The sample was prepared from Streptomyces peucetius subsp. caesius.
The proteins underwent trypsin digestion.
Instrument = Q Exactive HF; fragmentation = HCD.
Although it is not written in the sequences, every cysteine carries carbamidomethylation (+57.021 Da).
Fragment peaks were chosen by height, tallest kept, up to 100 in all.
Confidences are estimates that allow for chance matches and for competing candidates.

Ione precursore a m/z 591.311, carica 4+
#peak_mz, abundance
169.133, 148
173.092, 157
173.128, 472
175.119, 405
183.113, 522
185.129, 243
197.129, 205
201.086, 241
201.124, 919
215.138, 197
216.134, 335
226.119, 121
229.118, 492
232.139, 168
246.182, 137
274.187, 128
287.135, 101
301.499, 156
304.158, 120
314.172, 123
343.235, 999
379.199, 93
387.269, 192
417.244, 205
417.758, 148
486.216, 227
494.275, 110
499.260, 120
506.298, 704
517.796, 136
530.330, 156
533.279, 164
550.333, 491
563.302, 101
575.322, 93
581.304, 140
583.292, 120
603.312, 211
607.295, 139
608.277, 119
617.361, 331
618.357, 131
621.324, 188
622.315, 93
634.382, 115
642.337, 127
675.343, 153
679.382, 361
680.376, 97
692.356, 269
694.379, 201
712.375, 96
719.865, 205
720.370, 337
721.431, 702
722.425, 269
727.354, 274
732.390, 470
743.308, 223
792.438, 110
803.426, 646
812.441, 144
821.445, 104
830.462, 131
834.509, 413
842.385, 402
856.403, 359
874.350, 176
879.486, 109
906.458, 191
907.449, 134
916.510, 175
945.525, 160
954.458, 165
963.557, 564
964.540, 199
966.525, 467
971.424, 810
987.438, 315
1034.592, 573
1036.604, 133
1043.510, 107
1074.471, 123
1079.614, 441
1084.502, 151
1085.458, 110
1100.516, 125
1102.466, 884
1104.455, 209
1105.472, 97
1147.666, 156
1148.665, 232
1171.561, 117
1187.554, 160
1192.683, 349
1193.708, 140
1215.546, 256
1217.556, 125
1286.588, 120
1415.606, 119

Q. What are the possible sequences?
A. IDLNRPMDEMLAELSKYPVK
Assignment confidence: almost certain

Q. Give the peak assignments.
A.
201.124 a(2)
229.118 b(2)
246.182 y(2)
314.172 internal-LAE
343.235 y(3)
379.199 internal-SKY
417.758 y(7)²⁺
499.260 internal-DLNR
506.298 y(4)
517.796 y(9)²⁺
608.277 b(10)²⁺
617.361 y(5)-NH3
634.382 y(5)
721.431 y(6)
834.509 y(7)
856.403 b(15)-NH3²⁺
945.525 y(8)-H2O
963.557 y(8)
1034.592 y(9)
1084.502 b(9)
1147.666 y(10)
1187.554 a(10)
1215.546 b(10)
Probable second peptide in the scan: LAWETGQALADSLLER/3 at m/z 591.65, with y(1) 175.119, b(2) 185.129, y(3) 417.244, y(4) 530.330, y(6) 732.390, y(7) 803.426, y(8) 916.510